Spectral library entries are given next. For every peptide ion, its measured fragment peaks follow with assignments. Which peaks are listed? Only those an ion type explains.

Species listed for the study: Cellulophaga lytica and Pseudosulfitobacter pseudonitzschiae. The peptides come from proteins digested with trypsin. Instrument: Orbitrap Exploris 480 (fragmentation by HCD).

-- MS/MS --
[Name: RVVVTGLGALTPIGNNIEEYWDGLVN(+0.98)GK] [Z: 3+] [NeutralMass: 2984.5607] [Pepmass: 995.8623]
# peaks
129.103 (0.05) (y1-H2O)
147.113 (0.04) (y1)
183.149 (0.09) (int(PI-CO))
204.134 (0.16) (y2)
211.145 (0.04) (int(PI))
215.140 (0.04) (int(LT))
268.166 (0.05) (int(PIG))
319.162 (0.53) (y3)
391.748 (0.17) (b8++)
400.217 (0.04) (y4-H2O)
418.231 (0.22) (y4)
427.267 (0.17) (b9++)
454.313 (0.08) (b4)
483.807 (0.07) (b10++)
496.250 (0.13) (int(PIGNN))
525.328 (0.12) (b11-H2O++)
534.333 (0.30) (b11++)
555.362 (0.06) (b5)
573.851 (0.06) (b12-H2O++)
582.858 (0.04) (b12++)
588.336 (0.22) (y6)
609.336 (0.10) (int(PIGNNI))
612.385 (0.06) (b6)
703.364 (0.17) (y7)
725.467 (0.16) (b7)
772.951 (0.04) (b16-H2O++)
781.963 (0.13) (b16++)
782.484 (0.28) (b8)
825.526 (0.05) (a9)
829.985 (0.04) (b17-NH3++)
838.500 (0.10) (b17++)
853.526 (0.57) (b9)
889.443 (0.21) (y8)
938.616 (0.09) (a10)
951.451 (0.07) (y17-NH3++)
959.964 (0.27) (y17++)
966.611 (0.39) (b10)
1010.495 (0.04) (y18++)
1039.671 (0.15) (a11)
1049.646 (0.13) (b11-H2O)
1052.508 (0.19) (y9)
1067.658 (1.00) (b11)
1181.548 (0.18) (y10)
1277.800 (0.14) (b13)
1292.582 (0.07) (y11-H2O)
1310.591 (0.33) (y11)
1334.825 (0.06) (b14)
1423.671 (0.08) (y12)
1448.859 (0.04) (b15)
1708.784 (0.05) (y15)
1918.922 (0.06) (y17)
Confidence in the match: 99%